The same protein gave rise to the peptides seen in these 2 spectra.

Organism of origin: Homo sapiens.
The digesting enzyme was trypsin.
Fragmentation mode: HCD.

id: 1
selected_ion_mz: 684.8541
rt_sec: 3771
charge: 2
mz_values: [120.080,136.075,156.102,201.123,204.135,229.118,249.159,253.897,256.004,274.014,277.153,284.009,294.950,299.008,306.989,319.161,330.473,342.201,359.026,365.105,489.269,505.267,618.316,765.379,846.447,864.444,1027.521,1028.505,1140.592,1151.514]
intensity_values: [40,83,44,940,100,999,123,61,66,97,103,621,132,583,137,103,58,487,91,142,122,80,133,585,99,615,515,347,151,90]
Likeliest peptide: DILYVFQ(+0.98)GIDGK
Confidence in the match: very high
Interpreted peaks: 204.135 [y2], 319.161 [y3], 489.269 [y5], 618.316 [y6], 765.379 [y7], 864.444 [y8], 1027.521 [y9], 1140.592 [y10], 229.118 [b2], 342.201 [b3], 505.267 [b4], 846.447 [y8-18], 201.123 [a2], 249.159 [int LY-28], 277.153 [int LY], 120.080 [F immonium], 136.075 [Y immonium]

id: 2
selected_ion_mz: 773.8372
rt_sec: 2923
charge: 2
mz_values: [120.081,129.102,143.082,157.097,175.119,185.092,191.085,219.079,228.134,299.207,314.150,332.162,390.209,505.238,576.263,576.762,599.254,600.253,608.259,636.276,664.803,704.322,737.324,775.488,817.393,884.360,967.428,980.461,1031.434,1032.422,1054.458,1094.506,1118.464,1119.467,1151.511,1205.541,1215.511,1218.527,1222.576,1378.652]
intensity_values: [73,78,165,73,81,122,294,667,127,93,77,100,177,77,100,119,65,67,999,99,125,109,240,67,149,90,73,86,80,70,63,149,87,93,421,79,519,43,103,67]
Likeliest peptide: SMIPSFM(+15.99)TMDQSR
Confidence in the match: very high
Interpreted peaks: 175.119 [y1], 390.209 [y3], 505.238 [y4], 636.276 [y5], 737.324 [y6], 884.360 [y7], 1031.434 [y8], 1118.464 [y9], 1215.511 [y10], 608.259 [y10(2+)], 664.803 [y11(2+)], 219.079 [b2], 332.162 [b3], 967.428 [y8-64], 1054.458 [y9-64], 1151.511 [y10-64], 576.263 [y10-64(2+)], 599.254 [y10-18(2+)], 314.150 [b3-18], 191.085 [a2], 157.097 [int PS-28], 185.092 [int PS], 120.081 [F immonium], 576.762 [y10-64(2+) M+1], 1119.467 [y9 M+1]

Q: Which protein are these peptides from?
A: Gamma-tubulin complex component 3 (TUBGCP3, Q96CW5).

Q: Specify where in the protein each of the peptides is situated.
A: DILYVFQGIDGK (253-264), SMIPSFMTMDQSR (469-481).

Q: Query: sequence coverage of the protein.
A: 3% (25 of 907 residues).